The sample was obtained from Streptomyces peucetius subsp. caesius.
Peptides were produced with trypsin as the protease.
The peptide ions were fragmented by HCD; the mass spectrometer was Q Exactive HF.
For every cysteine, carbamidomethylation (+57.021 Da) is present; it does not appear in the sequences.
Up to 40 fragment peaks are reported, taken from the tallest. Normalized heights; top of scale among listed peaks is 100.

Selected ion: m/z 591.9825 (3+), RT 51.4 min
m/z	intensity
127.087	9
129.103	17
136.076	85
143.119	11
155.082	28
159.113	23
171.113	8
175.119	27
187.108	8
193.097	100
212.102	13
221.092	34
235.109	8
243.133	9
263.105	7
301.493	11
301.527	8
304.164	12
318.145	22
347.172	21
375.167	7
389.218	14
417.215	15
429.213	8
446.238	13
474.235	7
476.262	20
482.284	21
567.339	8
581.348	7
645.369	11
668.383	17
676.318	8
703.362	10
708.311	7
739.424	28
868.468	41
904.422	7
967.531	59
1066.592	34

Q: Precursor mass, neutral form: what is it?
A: 1772.926 Da, i.e. (m/z − 1.00728) × 3.

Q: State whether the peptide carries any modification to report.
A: No, none.

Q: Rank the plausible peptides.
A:
  GYLGPGYVVEASVGHIR (0.99)

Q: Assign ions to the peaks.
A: a2 (193.097) | imm Y (136.076) | y9 (967.531) | y8 (868.468) | b2 (221.092) | y10 (1066.592) | int. GP (155.082) | y7 (739.424) | y1 (175.119) | int. SV-28 (159.113) | int. PGY (318.145) | y4 (482.284) | y6 (668.383) | int. PGYV (417.215) | int. GPG (212.102) | int. LG-28 (143.119) | int. GP-28 (127.087) | int. SV (187.108) | int. LG (171.113) | int. GPGY (375.167) | y5 (581.348)

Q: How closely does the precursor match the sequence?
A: With a calculated m/z of 591.9809, the error comes to +2.6 ppm.

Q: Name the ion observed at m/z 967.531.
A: It is y9 at m/z 967.531: the last 9 residues (VEASVGHIR), charge 1+.

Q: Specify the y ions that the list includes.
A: y1, y4, y5, y6, y7, y8, y9 and y10.